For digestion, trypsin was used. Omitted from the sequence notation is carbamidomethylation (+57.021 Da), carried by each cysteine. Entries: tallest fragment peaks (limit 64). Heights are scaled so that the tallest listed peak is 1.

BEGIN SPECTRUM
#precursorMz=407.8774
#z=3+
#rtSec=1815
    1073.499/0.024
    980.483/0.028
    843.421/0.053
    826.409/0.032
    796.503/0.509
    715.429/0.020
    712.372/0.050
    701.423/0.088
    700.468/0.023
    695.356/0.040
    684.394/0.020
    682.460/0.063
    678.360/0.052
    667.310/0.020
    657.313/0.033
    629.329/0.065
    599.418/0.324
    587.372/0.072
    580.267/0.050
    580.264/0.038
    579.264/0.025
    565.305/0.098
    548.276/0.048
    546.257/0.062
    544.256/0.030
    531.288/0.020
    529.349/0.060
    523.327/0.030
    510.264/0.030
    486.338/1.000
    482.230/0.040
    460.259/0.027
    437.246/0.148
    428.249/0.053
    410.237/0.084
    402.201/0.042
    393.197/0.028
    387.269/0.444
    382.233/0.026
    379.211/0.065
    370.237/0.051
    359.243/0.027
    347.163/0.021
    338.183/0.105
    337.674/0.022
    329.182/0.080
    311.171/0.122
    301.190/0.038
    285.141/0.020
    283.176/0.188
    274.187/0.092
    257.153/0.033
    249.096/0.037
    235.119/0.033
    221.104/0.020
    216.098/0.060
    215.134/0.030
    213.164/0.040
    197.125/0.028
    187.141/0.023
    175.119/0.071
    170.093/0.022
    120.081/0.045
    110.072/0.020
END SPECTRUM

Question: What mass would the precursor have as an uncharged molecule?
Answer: 1220.610 Da, where the mass equals 3 times (m/z − 1.00728).

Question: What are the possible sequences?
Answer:
1. LQHMFQVYR (99%)

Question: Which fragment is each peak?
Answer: 175.12 -> y(1) | 338.18 -> y(2) | 437.25 -> y(3) | 565.31 -> y(4) | 712.37 -> y(5) | 843.42 -> y(6) | 980.48 -> y(7) | 379.21 -> b(3) | 510.26 -> b(4) | 657.31 -> b(5) | 393.20 -> b(6)++ | 548.28 -> y(4)-NH3 | 695.36 -> y(5)-NH3 | 826.41 -> y(6)-NH3 | 482.23 -> y(7)-NH3++ | 546.26 -> y(8)-NH3++ | 629.33 -> a(5) | 402.20 -> precursor-NH3+++ | 110.07 -> immonium H | 120.08 -> immonium F

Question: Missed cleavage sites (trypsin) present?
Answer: Zero missed sites.

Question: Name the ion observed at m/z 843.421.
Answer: m/z 843.421 is due to y(6), that is, the last 6 residues (MFQVYR), charge 1+.

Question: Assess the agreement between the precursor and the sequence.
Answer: The error is -1.7 ppm, given a calculated m/z of 407.8781.